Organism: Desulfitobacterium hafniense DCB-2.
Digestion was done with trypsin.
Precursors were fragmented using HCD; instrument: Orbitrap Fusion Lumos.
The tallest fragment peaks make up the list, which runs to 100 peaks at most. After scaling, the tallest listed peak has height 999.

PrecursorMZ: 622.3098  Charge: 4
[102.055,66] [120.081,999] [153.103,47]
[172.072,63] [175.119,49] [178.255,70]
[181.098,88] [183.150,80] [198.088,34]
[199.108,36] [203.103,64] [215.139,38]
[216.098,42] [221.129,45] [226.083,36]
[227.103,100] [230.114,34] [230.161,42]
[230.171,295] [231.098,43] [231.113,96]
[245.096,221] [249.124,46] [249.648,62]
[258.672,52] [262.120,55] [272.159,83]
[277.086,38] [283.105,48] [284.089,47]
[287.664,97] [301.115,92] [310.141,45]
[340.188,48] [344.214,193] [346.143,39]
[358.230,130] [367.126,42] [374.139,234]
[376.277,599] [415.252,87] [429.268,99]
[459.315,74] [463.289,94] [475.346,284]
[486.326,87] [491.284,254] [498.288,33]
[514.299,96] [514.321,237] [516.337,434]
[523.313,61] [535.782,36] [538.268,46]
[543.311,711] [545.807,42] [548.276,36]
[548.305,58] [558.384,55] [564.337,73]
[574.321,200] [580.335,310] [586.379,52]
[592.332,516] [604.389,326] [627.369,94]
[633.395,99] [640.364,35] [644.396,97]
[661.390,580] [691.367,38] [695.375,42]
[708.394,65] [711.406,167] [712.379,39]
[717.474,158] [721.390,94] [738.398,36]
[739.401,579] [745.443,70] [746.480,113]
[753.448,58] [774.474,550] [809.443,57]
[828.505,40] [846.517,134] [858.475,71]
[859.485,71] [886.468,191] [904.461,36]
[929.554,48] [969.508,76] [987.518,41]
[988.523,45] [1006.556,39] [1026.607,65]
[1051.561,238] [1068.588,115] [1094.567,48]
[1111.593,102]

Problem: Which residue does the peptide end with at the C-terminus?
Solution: K, lysine.

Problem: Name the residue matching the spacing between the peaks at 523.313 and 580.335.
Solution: Taking the difference yields 57.022, in agreement with glycine (G), residue mass 57.021.

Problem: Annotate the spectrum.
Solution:
| m/z | ion |
|---|---|
| 376.277 | y(1) +K[+229.1629] |
| 523.313 | y(2) +M[+15.9949] |
| 580.335 | y(3) +G |
| 708.394 | y(4) +Q |
| 809.443 | y(5) +T |
| 535.782 | y(7)++ +FN |
| 344.214 | b(1) +[+229.1629]-N |
| 491.284 | b(2) +F |
| 592.332 | b(3) +T |
| 739.401 | b(4) +F |
| 886.468 | b(5) +F |
| 987.518 | b(6) +T |
| 459.315 | y(2)-CH4SO |
| 516.337 | y(3)-CH4SO |
| 644.396 | y(4)-CH4SO |
| 691.367 | y(4)-NH3 |
| 745.443 | y(5)-CH4SO |
| 859.485 | y(6)-CH4SO |
| 1006.556 | y(7)-CH4SO |
| 574.321 | b(3)-H2O |
| 721.390 | b(4)-H2O |
| 969.508 | b(6)-H2O |
| 463.289 | a(2) |
| 564.337 | a(3) |
| 711.406 | a(4) |
| 858.475 | a(5) |
| 283.105 | int. ENG-H2O |
| 301.115 | int. ENG |
| 102.055 | Imm-E |
| 120.081 | Imm-F |
| 230.171 | tag ion |
| 988.523 | b(6) isotope |

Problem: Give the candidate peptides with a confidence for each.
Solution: [+229.1629]-NFTFFTENGEFNTQGM[+15.9949]K[+229.1629] (0.99)

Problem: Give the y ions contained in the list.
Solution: y1, y2, y3, y4, y5 and y7.

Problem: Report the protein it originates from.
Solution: Aminotransferase class I and II (Dhaf_2948, B8FYP8), residues 164 to 180.